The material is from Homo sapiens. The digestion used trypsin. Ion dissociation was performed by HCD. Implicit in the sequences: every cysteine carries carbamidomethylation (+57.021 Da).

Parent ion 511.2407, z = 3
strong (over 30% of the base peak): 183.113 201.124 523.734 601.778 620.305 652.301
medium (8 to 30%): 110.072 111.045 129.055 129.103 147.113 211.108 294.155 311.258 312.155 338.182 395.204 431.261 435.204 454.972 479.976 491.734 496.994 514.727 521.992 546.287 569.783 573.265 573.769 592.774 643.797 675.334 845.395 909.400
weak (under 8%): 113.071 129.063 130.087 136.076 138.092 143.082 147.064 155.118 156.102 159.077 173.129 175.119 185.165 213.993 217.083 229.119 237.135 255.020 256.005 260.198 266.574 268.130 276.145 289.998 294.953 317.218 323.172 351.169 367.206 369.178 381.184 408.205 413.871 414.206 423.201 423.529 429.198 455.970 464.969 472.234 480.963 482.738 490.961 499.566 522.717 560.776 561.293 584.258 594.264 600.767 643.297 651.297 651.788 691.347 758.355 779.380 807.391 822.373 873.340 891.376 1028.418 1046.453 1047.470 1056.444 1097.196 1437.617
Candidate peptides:
  EVTGVHSM[+15.9949]EDNGIK	99%
Modifications: oxidation on M8; Calculated monoisotopic mass: 1530.6984 Da; Mass error: +1.2 ppm; Share of listed intensity explained: 60%; Source protein: Forkhead box protein P2 (FOXP2, O15409); Protein positions: 272-285; Organism: Homo sapiens; Neutral mass: 1530.700 Da
Fragment assignments: 147.11 = y1 +K, 260.20 = y2 +I, 317.22 = y3 +G, 431.26 = y4 +N, 546.29 = y5 +D, 675.33 = y6 +E, 822.37 = y7 +M[+15.9949], 909.40 = y8 +S, 1046.45 = y9 +H, 523.73 = y9++, 573.27 = y10++ +V, 601.78 = y11++ +G, 652.30 = y12++ +T, 435.20 = y12+++, 229.12 = b2 +EV, 429.20 = b8++, 129.10 = y1-H2O, 130.09 = y1-NH3, 891.38 = y8-H2O, 491.73 = y9-CH4SO++, 514.73 = y9-H2O++, 569.78 = y11-CH4SO++, 592.77 = y11-H2O++, 620.31 = y12-CH4SO++, 643.30 = y12-H2O++, 643.80 = y12-NH3++, 211.11 = b2-H2O, 369.18 = b4-H2O, 201.12 = a2, 159.08 = int. TG, 237.14 = int. VH, 294.16 = int. GVH, 395.20 = int. TGVH, 110.07 = H immonium, 573.77 = y10++ isotope